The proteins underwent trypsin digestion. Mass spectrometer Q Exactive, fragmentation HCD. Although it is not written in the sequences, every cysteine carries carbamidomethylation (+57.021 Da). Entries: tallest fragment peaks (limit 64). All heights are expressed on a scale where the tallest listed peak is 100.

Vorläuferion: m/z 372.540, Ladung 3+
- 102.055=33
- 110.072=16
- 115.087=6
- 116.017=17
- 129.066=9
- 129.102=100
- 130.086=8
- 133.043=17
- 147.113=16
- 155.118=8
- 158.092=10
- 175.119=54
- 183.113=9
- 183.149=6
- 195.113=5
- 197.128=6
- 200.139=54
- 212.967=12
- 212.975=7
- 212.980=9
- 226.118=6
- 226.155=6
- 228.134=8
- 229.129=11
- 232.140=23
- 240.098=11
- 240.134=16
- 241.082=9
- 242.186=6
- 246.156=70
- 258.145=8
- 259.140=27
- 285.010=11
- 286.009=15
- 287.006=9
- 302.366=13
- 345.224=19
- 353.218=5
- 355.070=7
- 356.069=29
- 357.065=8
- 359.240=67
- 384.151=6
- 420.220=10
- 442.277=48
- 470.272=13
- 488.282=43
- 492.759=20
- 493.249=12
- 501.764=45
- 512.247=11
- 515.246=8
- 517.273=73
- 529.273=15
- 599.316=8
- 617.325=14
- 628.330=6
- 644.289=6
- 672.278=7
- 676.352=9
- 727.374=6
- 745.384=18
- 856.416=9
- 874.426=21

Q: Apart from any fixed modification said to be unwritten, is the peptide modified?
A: Reportable modification: yes; deamidation on Q5.

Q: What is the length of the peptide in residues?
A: A total of 9 residues.

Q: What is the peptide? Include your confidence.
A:
#1 IKEQQ[+0.9840]EIAR: 95%

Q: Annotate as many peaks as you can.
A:
102.06	imm. E
158.09	y1-NH3
175.12	y1
229.13	y2-NH3
242.19	b2
246.16	y2
353.22	b3-H2O
359.24	y3
470.27	y4-H2O
488.28	y4
492.76	y8-H2O²⁺
493.25	y8-NH3²⁺
501.76	y8²⁺
515.25	int. KEQQ[+0.9840]
599.32	y5-H2O
617.33	y5
628.33	b5
727.37	y6-H2O
745.38	y6
856.42	y7-H2O
874.43	y7

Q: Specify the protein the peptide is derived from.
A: Cell envelope integrity protein TolA (tolA, A0A2S6EZU4), residues 104 to 112; it is shared, with other genes numbering 1.

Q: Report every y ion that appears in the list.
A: y1, y2, y3, y4, y5, y6, y7 and y8.

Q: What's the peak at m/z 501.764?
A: m/z 501.764 is labelled y8²⁺, which refers to the last 8 residues (KEQQEIAR), charge 2+.

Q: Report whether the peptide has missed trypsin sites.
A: The count is 1, after K2.